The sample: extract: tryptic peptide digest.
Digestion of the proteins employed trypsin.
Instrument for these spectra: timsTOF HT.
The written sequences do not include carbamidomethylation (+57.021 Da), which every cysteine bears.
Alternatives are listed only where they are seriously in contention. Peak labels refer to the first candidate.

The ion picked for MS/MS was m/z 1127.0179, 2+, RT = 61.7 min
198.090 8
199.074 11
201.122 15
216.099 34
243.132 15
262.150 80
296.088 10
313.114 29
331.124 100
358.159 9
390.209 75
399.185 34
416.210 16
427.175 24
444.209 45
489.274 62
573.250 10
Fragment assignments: y(2) +SR at 262.150; y(3) +Q at 390.209; y(4) +V at 489.274; b(2) +QS at 216.099; b(3) +D at 331.124; b(4) +I at 444.209; b(5) +E at 573.250; b(2)-H2O at 198.090; b(2)-NH3 at 199.074; b(3)-H2O at 313.114; a(4) at 416.210; int(IE) at 243.132; int(DIE) at 358.159
Proposed sequence: QSDIETCFGEEGANLIVQSR - 0.90
Modified residues: only the fixed ones
Mass error: -7.4 ppm
Share of listed intensity explained: 85%
Protein match: Albumin (LOC106041911, A0A8B9E9I6)
Location: 589-608
Order taken from the database: Q1-S2, T6-I16, S19-R20